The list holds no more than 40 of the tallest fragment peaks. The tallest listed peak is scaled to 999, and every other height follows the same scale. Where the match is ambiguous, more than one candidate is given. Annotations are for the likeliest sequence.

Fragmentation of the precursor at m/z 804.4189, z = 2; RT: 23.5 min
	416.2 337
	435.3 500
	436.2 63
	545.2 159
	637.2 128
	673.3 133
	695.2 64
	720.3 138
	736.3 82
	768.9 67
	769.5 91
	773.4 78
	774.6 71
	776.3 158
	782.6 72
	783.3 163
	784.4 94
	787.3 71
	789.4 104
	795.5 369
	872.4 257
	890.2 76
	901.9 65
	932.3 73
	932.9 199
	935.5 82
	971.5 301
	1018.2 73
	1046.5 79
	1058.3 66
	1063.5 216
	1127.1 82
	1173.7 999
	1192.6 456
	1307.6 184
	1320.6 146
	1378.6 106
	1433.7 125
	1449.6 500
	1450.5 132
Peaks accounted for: 435.3 -> y(3), 637.2 -> y(5), 736.3 -> y(6), 935.5 -> y(8), 1063.5 -> y(9), 1192.6 -> y(10), 1307.6 -> y(11), 416.2 -> b(2), 545.2 -> b(3), 673.3 -> b(4), 872.4 -> b(6), 971.5 -> b(7), 1173.7 -> b(9), 1320.6 -> b(10), 1433.7 -> b(11), 789.4 -> y(7)-H2O, 1046.5 -> y(9)-NH3, 783.3 -> b(5)-H2O, 773.4 -> a(5), 795.5 -> parent-H2O(2+), 436.2 -> y(3)+i
Interpretation: [TMT6plex]-ADEQQAVSDFIR - 99%
PTMs: a TMT 6/10/11-plex tag on the N-terminus | Elemental formula: C66[13C]4H111N18[15N]O24 | Monoisotopic mass: 1606.8154 Da | Matched intensity: 69% | Cleavages seen: 9 of 11 | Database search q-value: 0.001 | From protein: Ribose import ATP-binding protein RbsA 1 (rbsA1, Q8XAW7) | Location: 369-380 | Taxon: Escherichia coli | Observed mass: 1606.823 Da | Cleavage: one end was not made by the enzyme | Residues the ladder does not order: Q5-A6, S8-D9

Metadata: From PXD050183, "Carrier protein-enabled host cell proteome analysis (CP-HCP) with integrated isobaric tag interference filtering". The biological source of the sample is Escherichia coli. Recorded for this sample: strain: DH5-alpha; material: cell lysate digest; medium: LB broth. The peptides result from digestion with trypsin. Data were collected with CID fragmentation on Orbitrap Fusion. Fragment masses are of low resolution, good to about 0.5 m/z.